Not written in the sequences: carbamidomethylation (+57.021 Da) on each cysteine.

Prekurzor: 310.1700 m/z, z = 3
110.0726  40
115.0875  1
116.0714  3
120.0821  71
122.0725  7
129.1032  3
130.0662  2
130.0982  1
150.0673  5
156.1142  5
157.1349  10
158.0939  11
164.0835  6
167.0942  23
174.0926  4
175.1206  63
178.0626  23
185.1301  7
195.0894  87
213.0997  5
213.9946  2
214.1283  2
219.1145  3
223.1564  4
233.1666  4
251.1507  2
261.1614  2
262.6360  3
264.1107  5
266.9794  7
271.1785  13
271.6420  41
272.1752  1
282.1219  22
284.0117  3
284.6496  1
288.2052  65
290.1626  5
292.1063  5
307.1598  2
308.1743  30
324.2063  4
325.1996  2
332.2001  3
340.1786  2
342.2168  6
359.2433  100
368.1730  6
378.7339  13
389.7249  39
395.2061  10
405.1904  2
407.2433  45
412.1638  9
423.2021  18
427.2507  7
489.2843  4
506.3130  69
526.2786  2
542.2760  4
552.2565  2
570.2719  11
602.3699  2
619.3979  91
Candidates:
#1 N(deam)GHLFALR (0.90)
Modified residues: deamidation on N1 | Elemental formula: C42H65N13O11 | Monoisotopic mass: 927.4927 Da | Intensity explained: 80% | Cleavages seen: 7 of 7 | Neutral mass: 927.488 Da
Annotation: y(3) at 359.2433, y(5) at 619.3979, internal GH at 195.0894, F immonium at 120.0821, y(4) at 506.3130, y(2) at 288.2052, y(1) at 175.1206, y(7)²⁺ at 407.2433, H immonium at 110.0726, internal GHL at 308.1743, internal GH-CO at 167.0942, a(3) at 282.1219, b(4) at 423.2021, y(2)-NH3 at 271.1785, y(6)²⁺ at 378.7339, b(5) at 570.2719, y(1)-NH3 at 158.0939, a(4) at 395.2061, internal AL-CO at 157.1349, internal AL at 185.1301, y(3)-NH3 at 342.2168, b(3)-H2O at 292.1063, internal LF-CO at 233.1666, a(5) at 542.2760, y(4)-NH3 at 489.2843, internal HL-CO at 223.1564, internal LFA at 332.2001, internal FA at 219.1145, internal LF at 261.1614, b(4)-H2O at 405.1904, y(5)-NH3 at 602.3699, internal HL at 251.1507, b(5)-H2O at 552.2565

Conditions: The specimen is from Homo sapiens. MS2 fragmentation method: HCD.